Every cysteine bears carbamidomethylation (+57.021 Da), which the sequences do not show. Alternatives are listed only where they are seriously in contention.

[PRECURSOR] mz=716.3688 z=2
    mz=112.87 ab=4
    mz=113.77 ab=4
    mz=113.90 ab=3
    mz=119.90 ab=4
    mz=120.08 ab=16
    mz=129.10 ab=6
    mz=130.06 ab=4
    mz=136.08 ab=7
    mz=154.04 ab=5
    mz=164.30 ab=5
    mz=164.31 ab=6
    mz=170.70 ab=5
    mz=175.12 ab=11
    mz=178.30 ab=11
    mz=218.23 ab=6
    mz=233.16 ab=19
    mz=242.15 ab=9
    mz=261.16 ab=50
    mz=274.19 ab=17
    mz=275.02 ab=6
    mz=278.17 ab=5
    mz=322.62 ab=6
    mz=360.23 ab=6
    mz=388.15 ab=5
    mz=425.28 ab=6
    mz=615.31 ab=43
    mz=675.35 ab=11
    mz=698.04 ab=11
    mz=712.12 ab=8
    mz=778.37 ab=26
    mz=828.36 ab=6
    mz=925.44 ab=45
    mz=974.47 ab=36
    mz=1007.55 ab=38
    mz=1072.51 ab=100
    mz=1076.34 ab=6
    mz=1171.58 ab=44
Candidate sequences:
#1 FLVFFYPEDVR (almost certain)
Monoisotopic mass: 1430.7234 Da
Error: -0.3 ppm
Explained intensity: 64%
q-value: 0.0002
Assigned peaks: 175.12: y1; 274.19: y2; 615.31: y5; 778.37: y6; 925.44: y7; 1072.51: y8; 1171.58: y9; 261.16: b2; 360.23: b3; 233.16: a2; 120.08: imm. F; 136.08: imm. Y

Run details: This one is from Homo sapiens. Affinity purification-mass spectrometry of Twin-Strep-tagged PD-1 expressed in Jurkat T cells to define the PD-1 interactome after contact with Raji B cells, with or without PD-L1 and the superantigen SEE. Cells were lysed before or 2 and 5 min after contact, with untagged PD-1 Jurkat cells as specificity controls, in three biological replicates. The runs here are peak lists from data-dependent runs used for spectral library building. Sample conditions: strain: Jurkat T cells with Raji B cells; material: cell lysate; extract: Strep-Tactin affinity purification of PD-1 complexes. The peptides result from digestion with trypsin. Spectra from Orbitrap Fusion Lumos. These are deconvoluted peaks, so an ion of higher charge, the precursor included, can appear at its 1+ m/z.